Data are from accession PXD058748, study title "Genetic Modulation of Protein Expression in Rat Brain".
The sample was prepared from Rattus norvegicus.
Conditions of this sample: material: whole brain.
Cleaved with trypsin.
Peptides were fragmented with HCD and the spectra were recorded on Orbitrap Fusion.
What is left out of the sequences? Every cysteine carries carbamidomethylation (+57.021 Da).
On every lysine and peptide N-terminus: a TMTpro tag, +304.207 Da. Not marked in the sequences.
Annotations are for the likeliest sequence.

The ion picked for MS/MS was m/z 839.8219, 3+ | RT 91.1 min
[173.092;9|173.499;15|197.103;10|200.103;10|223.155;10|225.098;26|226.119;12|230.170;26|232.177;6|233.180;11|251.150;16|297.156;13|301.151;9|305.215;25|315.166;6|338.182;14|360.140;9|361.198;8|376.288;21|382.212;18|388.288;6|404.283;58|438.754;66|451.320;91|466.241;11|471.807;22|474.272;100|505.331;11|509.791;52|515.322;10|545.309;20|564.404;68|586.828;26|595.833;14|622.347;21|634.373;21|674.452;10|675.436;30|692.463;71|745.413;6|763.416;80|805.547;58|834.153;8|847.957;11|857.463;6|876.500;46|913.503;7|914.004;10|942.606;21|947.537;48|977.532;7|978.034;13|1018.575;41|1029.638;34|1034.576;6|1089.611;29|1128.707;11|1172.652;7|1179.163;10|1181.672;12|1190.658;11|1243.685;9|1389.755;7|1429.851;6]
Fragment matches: 451.320 y(1), 564.404 y(2), 692.463 y(3), 805.547 y(4), 942.606 y(5), 471.807 y(5) 2+, 1029.638 y(6), 515.322 y(6) 2+, 1128.707 y(7), 404.283 b(1), 505.331 b(2), 634.373 b(3), 763.416 b(4), 876.500 b(5), 947.537 b(6), 1018.575 b(7), 1089.611 b(8), 1190.658 b(9), 1389.755 b(11), 913.503 b(15) 2+, 977.532 b(16) 2+, 674.452 y(3)-H2O, 675.436 y(3)-NH3, 1172.652 b(9)-H2O, 1243.685 b(10)-H2O, 847.957 b(14)-H2O 2+, 376.288 a(1), 834.153 precursor-NH3 3+, 173.092 internal AT, 197.103 internal SH-CO, 200.103 internal AQ, 223.155 internal HL-CO, 225.098 internal SH, 251.150 internal HL, 297.156 internal QVS-H2O, 301.151 internal TAQ, 315.166 internal QVS, 338.182 internal SHL, 360.140 internal TEE, 466.241 internal SHLQ, 305.215 tag ion, 914.004 b(15) 2+ isotope, 978.034 b(16) 2+ isotope
Top hit: VTEELAAATAQVSHLQLK (99%)
Modified residues: only the fixed ones | Mass error: -0.8 ppm | Share of listed intensity explained: 70% | Protein: peptidylprolyl isomerase (Fkbp15, A0A8I6A7U0) | Position in protein: 641-658 | Taxon: Rattus norvegicus | Precursor neutral mass: 2516.444 Da | Order not shown by the fragments: A10-Q11